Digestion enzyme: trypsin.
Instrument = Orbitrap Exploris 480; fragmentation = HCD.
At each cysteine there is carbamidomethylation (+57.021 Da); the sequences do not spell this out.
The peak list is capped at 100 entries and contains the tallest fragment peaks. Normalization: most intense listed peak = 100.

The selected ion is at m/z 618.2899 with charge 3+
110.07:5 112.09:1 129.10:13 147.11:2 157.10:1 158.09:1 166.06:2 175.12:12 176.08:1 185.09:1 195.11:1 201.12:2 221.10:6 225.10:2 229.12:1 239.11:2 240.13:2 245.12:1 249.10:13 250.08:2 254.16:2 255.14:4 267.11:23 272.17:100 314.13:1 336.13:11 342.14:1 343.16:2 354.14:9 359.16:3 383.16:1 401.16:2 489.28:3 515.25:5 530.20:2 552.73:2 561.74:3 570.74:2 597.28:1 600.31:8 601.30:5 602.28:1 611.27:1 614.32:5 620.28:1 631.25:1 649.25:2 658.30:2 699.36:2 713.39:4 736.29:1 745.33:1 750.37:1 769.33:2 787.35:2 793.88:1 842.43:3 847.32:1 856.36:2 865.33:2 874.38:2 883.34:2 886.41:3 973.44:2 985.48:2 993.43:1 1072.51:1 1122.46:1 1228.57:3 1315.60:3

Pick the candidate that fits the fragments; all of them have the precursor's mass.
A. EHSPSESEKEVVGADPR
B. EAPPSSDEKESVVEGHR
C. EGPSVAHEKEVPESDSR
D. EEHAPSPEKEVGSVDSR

A - EHSPSESEKEVVGADPR.

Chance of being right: 0.99
Ion assignments:
110.07  Imm-H
112.09  Imm-R-NH3
129.10  int(VG-CO)
157.10  int(VG)
158.09  y1-NH3
175.12  y1
185.09  int(SP)
201.12  int(EV-CO)
225.10  int(HS)
229.12  int(EV)
239.11  a2
249.10  b2-H2O
254.16  y2-H2O
255.14  y2-NH3
267.11  b2
272.17  y2
314.13  int(PSE)
336.13  b3-H2O
343.16  int(VGAD)
354.14  b3
401.16  int(SPSE)
515.25  y5
530.20  int(PSESE)
561.74  b10-H2O^2
570.74  b10^2
611.27  b11-H2O^2
614.32  y6
620.28  b11^2
649.25  b6-H2O
658.30  int(PSESEK)
713.39  y7
736.29  b7-H2O
750.37  y14^2
793.88  y15^2
842.43  y8
865.33  b8-H2O
883.34  b8
993.43  b9-H2O
1122.46  b10-H2O